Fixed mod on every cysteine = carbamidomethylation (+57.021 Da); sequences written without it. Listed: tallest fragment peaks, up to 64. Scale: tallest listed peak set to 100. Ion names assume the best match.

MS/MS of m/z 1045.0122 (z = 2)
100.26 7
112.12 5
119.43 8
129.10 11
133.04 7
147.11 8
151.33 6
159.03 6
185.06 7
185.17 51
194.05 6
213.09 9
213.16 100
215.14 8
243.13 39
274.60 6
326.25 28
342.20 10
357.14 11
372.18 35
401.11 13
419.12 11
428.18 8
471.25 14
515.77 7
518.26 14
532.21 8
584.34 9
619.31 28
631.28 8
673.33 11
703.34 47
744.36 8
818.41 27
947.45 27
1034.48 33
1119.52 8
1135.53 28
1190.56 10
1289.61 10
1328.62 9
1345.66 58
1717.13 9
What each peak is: 147.11 y1 +K, 518.26 y5, 619.31 y6 +T, 818.41 y8 +AQ, 947.45 y9 +E, 1034.48 y10 +S, 1135.53 y11 +T, 1345.66 y13 +PL, 673.33 y13^2+, 213.16 b2 +LV, 326.25 b3 +I, 584.34 b5 +EE, 744.36 b6 +C, 129.10 y1-H2O, 1328.62 y13-NH3, 185.17 a2, 215.14 internal LT, 243.13 internal IE, 342.20 internal VIE, 372.18 internal IEE, 401.11 internal EEC-H2O, 419.12 internal EEC, 471.25 internal VIEE, 532.21 internal IEEC, 133.04 imm C(cam)
Shortlist: {"LVIEECPLTSEAQTNDAAK": "confident, 99%"}
Monoisotopic mass: 2088.0045 Da; Bond coverage: 11 of 18; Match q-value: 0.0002; Protein: Raftlin-2 (RFTN2, Q52LD8); Position in protein: 123-141; Species: Homo sapiens; Neutral mass: 2088.010 Da; Residues whose order the peaks leave open: L1-V2, P7-L8, A12-Q13, N15-A18

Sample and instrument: Species sampled: Homo sapiens. Experimental condition: material: brain tumor tissue; clinical group: meningioma. Digest: trypsin. Spectra from Q Exactive, fragmentation method HCD.